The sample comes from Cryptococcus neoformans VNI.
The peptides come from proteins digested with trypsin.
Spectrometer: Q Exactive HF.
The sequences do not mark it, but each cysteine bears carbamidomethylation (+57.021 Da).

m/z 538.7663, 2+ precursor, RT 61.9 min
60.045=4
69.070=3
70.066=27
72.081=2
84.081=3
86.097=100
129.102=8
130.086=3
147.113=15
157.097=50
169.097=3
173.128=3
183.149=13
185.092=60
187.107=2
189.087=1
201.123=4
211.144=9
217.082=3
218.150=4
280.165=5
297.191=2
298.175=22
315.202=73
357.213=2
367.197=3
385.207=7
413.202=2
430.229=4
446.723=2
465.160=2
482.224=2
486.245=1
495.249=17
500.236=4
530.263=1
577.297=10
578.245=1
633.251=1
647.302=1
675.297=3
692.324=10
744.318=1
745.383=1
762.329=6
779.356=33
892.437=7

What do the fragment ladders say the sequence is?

The 2+ precursor ion, m/z 538.7663, has neutral mass 1075.518 Da.

y-ion series, C-terminus onward, starting at 19.018 (water plus a proton):
y1 147.113: +128.095 = K
y2 218.150: +71.037 = A
y3 315.202: +97.052 = P
y4 430.229: +115.027 = D
y5 577.297: +147.068 = F
y6 692.324: +115.027 = D
y7 779.356: +87.032 = S
y8 892.437: +113.081 = L/I
Between the last y ion and the whole peptide (MH+): 184.09 = tentatively P + S, order unknown

b-ion series, N-terminus onward, starting at 1.007 (a proton):
b2 185.092: +184.085 = tentatively P + S, order unknown
b3 298.175: +113.083 = L/I
b4 385.207: +87.032 = S
b5 500.236: +115.029 = D
b6 647.302: +147.066 = F
b7 762.329: +115.027 = D
How far from the last b ion to MH+ minus water? 296.19 = residues not identified by this step

Sequence with mass gaps: <184.085>LSDFDPAK. Each L may be isoleucine.

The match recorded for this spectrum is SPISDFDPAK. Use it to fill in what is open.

- SP: calculated 184.085, observed 184.085
Total: 1075.519 Da calculated, 1075.518 Da from the precursor.

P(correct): 0.99
Assigned peaks:
y1: 147.113
y2: 218.150
y3: 315.202
y4: 430.229
y5: 577.297
y6: 692.324
y7: 779.356
y8: 892.437
y8^2: 446.723
y9^2: 495.249
b2: 185.092
b3: 298.175
b4: 385.207
b5: 500.236
b6: 647.302
b7: 762.329
y1-H2O: 129.102
y1-NH3: 130.086
y2-NH3: 201.123
y3-H2O: 297.191
y4-NH3: 413.202
y6-NH3: 675.297
y9-H2O^2: 486.245
b3-H2O: 280.165
b4-H2O: 367.197
b5-H2O: 482.224
b7-H2O: 744.318
a1: 60.045
a2: 157.097
a4: 357.213
int(PA): 169.097
int(PI-CO): 183.149
int(PI): 211.144
int(SDFD): 465.160
imm. P: 70.066
imm. K-NH3: 84.081
imm. L/I: 86.097